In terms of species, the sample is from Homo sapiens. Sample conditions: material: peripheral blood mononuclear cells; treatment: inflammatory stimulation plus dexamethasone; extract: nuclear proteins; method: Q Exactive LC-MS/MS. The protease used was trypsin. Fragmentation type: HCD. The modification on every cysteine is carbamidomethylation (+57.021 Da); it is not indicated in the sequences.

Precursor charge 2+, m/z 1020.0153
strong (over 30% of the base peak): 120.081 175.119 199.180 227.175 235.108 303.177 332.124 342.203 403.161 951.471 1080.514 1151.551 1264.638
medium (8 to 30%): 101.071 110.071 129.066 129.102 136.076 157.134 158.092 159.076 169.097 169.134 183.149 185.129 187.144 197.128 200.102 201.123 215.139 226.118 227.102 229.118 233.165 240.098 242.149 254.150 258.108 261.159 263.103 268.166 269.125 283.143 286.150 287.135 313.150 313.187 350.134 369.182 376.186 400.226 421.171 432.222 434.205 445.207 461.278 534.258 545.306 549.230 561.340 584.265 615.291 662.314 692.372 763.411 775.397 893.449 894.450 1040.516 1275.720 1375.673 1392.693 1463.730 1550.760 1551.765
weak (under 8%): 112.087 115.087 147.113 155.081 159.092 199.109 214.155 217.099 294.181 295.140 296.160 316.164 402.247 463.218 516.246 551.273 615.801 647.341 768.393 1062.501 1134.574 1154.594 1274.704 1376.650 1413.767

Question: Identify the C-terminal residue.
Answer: Arginine, written R.

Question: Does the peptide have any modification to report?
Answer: No, nothing to report.

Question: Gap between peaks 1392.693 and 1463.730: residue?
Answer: The difference is 71.037, which corresponds to alanine (A), residue mass 71.037.

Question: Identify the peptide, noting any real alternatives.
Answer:
- LIDFSAQIAEGMAFIEQR	near certain, 99%

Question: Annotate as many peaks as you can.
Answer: 175.119 (y1), 303.177 (y2), 432.222 (y3), 545.306 (y4), 692.372 (y5), 763.411 (y6), 894.450 (y7), 951.471 (y8), 1080.514 (y9), 1151.551 (y10), 1264.638 (y11), 1392.693 (y12), 1463.730 (y13), 1550.760 (y14), 227.175 (b2), 342.203 (b3), 647.341 (b6), 775.397 (b7), 158.092 (y1-NH3), 286.150 (y2-NH3), 1062.501 (y9-H2O), 1375.673 (y12-NH3), 199.180 (a2), 157.134 (int IA-CO), 159.076 (int SA), 185.129 (int IA), 200.102 (int AQ), 201.123 (int ID-CO), 214.155 (int QI-CO), 217.099 (int FS-H2O), 229.118 (int ID), 233.165 (int FI-CO), 235.108 (int FS), 240.098 (int EQ-H2O), 242.149 (int QI), 258.108 (int EQ), 261.159 (int FI), 263.103 (int DF), 269.125 (int SAQ-H2O), 287.135 (int SAQ), 313.187 (int AQI), 332.124 (int DFS-H2O), 350.134 (int DFS), 376.186 (int IDF), 421.171 (int DFSA), 434.205 (int FSAQ), 463.218 (int IDFS), 101.071 (Imm-Q), 112.087 (Imm-R-NH3), 120.081 (Imm-F), 1551.765 (y14 M+1)